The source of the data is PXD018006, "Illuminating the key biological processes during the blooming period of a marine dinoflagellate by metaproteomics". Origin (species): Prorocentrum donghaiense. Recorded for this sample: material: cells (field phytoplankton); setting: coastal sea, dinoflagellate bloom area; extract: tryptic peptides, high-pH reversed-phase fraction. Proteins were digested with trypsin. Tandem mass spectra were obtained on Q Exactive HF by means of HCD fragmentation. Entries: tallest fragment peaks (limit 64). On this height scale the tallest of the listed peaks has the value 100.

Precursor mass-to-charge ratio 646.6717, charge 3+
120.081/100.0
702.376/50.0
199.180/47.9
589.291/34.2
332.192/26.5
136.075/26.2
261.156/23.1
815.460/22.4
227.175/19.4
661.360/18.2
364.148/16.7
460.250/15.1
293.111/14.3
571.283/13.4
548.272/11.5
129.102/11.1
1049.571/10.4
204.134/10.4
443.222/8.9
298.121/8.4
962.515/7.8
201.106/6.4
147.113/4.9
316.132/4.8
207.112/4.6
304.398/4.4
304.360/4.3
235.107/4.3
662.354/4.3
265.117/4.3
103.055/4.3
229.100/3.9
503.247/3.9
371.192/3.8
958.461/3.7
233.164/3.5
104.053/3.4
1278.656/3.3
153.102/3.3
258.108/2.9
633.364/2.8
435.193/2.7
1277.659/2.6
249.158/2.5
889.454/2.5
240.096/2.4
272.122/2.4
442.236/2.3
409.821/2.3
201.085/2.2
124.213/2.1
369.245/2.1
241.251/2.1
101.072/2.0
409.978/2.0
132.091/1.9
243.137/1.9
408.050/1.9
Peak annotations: 147.11: y1 | 204.13: y2 | 261.16: y3 | 332.19: y4 | 460.25: y5 | 589.29: y6 | 702.38: y7 | 815.46: y8 | 962.52: y9 | 1049.57: y10 | 1277.66: y12 | 227.18: b2 | 661.36: b6 | 889.45: b8 | 129.10: y1-H2O | 443.22: y5-NH3 | 571.28: y6-H2O | 958.46: b9-H2O | 199.18: a2 | 633.36: a6 | 201.09: internal EA | 201.11: internal PM-CO | 207.11: internal SF-CO | 229.10: internal PM | 235.11: internal SF | 240.10: internal EQ-H2O | 258.11: internal EQ | 265.12: internal YE-CO | 272.12: internal EAA | 293.11: internal YE | 298.12: internal PMS-H2O | 316.13: internal PMS | 364.15: internal YEA | 371.19: internal LEQ | 101.07: immonium Q | 104.05: immonium M | 120.08: immonium F | 136.08: immonium Y | 1278.66: y12 M+1
Leading candidate: LLYEAAPMSFLLEQAGGK - 0.99
Formula: C89H140N20O26S
Calculated monoisotopic mass: 1936.9968 Da
Intensity explained: 90%
Bond coverage: 12 of 17
Protein: D-fructose-1,6-bisphosphate 1-phosphohydrolase (PCOR1329_LOCUS15408, A0ABN9QVU0)
Measured neutral mass: 1936.993 Da